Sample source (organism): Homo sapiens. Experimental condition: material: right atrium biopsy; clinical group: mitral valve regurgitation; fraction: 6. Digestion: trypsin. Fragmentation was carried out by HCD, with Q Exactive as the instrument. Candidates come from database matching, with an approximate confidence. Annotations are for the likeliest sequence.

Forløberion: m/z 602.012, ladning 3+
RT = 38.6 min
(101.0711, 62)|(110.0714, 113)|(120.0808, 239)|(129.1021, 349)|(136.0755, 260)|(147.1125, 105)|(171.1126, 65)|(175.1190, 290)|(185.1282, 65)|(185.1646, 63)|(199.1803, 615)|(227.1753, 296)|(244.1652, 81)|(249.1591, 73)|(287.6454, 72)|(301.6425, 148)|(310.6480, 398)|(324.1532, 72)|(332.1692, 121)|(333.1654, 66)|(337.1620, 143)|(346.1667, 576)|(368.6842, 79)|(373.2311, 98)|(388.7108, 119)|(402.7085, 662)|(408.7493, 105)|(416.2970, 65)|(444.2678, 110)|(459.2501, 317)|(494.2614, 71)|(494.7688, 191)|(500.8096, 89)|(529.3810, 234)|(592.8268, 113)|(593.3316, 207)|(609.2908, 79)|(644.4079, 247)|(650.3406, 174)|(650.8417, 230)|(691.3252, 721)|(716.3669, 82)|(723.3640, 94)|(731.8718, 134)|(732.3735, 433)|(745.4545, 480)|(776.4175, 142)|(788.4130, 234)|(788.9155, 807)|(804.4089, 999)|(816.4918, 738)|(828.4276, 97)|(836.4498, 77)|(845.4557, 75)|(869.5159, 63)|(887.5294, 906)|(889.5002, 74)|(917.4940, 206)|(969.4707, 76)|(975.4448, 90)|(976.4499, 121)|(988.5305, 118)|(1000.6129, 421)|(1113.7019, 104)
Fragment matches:
* 175.1190 = y1+ +R
* 416.2970 = y3+ +LK
* 529.3810 = y4+ +L
* 644.4079 = y5+ +D
* 745.4545 = y6+ +T
* 373.2311 = y6++
* 816.4918 = y7+ +A
* 408.7493 = y7++
* 887.5294 = y8+ +A
* 444.2678 = y8++
* 1000.6129 = y9+ +L
* 500.8096 = y9++
* 1113.7019 = y10+ +L
* 310.6480 = b5++
* 691.3252 = b6+ +A
* 346.1667 = b6++
* 804.4089 = b7+ +L
* 402.7085 = b7++
* 917.4940 = b8+ +L
* 459.2501 = b8++
* 988.5305 = b9+ +A
* 494.7688 = b9++
* 869.5159 = y8-H2O+
* 301.6425 = b5-H2O++
* 337.1620 = b6-H2O++
* 776.4175 = a7+
* 889.5002 = a8+
* 185.1282 = internal-AL
* 199.1803 = internal-LL-CO
* 227.1753 = internal-LL
* 101.0711 = imm Q
* 110.0714 = imm H
Matches:
- (pyro)-QRHNTALLAATDLLKR - 99%
Mods: cyclisation to pyroglutamate on the N-terminus | Molecular formula: C78H134N26O23 | Calculated monoisotopic mass: 1803.0115 Da | Share of listed intensity explained: 66% | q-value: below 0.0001 | Protein: Ubiquinone biosynthesis monooxygenase COQ6, mitochondrial (COQ6, Q9Y2Z9) | Position in protein: 417-432 | Organism: Homo sapiens | Residues whose order the peaks leave open: Q1-T5, L14-K15